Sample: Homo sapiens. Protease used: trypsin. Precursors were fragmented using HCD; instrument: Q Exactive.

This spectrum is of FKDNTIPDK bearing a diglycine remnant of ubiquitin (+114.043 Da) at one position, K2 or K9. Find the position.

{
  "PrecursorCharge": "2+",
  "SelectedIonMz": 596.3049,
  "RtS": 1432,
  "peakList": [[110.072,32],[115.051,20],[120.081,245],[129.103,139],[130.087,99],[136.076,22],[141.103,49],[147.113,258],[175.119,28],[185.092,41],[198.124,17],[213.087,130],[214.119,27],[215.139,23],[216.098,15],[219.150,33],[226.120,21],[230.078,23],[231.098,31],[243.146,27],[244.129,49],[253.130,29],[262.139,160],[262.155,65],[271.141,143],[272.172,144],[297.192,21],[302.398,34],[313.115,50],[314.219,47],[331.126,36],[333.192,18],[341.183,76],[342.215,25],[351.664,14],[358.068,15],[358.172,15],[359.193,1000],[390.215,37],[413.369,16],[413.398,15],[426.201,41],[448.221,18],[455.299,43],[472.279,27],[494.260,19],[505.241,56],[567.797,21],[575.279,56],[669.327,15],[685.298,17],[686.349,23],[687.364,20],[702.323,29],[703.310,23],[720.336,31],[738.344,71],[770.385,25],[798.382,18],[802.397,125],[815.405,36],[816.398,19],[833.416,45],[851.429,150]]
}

For y1 at 147.113, y2 at 262.139 and y3 at 359.193, K2 gives a match and placement on K9 gives none. K2 is the modified position, so the peptide reads FK(+114.04)DNTIPDK.

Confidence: almost certain, 99%
Interpreted peaks: y1 = 147.113 | y2 = 262.139 | y3 = 359.193 | y4 = 472.279 | y6 = 687.364 | y7 = 802.397 | b2 = 390.215 | b3 = 505.241 | b5 = 720.336 | b6 = 833.416 | y1-H2O = 129.103 | y1-NH3 = 130.087 | y2-H2O = 244.129 | y3-H2O = 341.183 | b5-H2O = 702.323 | b5-NH3 = 703.310 | b5-H2O++ = 351.664 | b6-H2O = 815.405 | b6-NH3 = 816.398 | int. PD-CO = 185.092 | int. PD = 213.087 | int. TI = 215.139 | int. NT = 216.098 | int. DN = 230.078 | int. DNT-H2O = 313.115 | int. DNT = 331.126 | int. K(+114.04)D = 358.172 | immonium F = 120.081